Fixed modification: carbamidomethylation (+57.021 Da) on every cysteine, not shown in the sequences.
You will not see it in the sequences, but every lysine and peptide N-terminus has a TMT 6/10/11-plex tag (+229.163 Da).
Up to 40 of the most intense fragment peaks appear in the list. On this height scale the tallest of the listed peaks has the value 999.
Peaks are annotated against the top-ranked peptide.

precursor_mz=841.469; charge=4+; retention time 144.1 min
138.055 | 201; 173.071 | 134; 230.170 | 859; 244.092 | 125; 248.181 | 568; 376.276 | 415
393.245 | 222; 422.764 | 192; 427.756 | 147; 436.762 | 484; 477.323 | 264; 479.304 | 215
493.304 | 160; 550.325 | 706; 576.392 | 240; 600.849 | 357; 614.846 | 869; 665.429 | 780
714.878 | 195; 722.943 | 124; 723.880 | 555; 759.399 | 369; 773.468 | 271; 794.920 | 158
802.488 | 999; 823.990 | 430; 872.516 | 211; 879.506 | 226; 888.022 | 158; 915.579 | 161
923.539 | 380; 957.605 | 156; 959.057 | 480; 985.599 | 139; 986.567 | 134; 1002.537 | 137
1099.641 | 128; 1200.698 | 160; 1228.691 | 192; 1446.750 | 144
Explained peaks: 230.170 -> cleaved tag, 244.092 -> NE internal, 376.276 -> y1, 393.245 -> b5^2, 427.756 -> b6-18^2, 436.762 -> b6^2, 477.323 -> y2, 493.304 -> b7^2, 550.325 -> b8^2, 576.392 -> y3, 614.846 -> b9^2, 665.429 -> y8^2, 714.878 -> b10-18^2, 722.943 -> y9^2, 723.880 -> b10^2, 759.399 -> b11^2, 773.468 -> y10^2, 794.920 -> b12^2, 802.488 -> y5, 823.990 -> y11^2, 872.516 -> b6, 879.506 -> y12-17^2, 888.022 -> y12^2, 915.579 -> y6, 923.539 -> y13^2, 957.605 -> a7, 959.057 -> y14^2, 985.599 -> b7, 1099.641 -> b8, 1200.698 -> a9, 1228.691 -> b9, 1446.750 -> b10
ID: RSALQSINEW(+31.99)AAQTTDGKLPEVTK [good]
Mods: dioxidation on W10
Formula: C138[13C]12H247N36[15N]3O47
Monoisotopic mass: 3361.8450 Da
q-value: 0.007
Organism: Homo sapiens
Measured neutral mass: 3361.847 Da
Order taken from the database: R1-Q5, G17-K18, P20-E21

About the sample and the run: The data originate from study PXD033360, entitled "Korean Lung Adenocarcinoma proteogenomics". The sample comes from Homo sapiens. Sample conditions: material: lung tissue; clinical group: never-smoker lung adenocarcinoma without EGFR or ALK alteration; extract: tryptic peptides, high-pH reversed-phase fraction, global proteome; fraction: 1. The digest was prepared with trypsin. For these measurements the instrument was Q Exactive and fragmentation was done by HCD.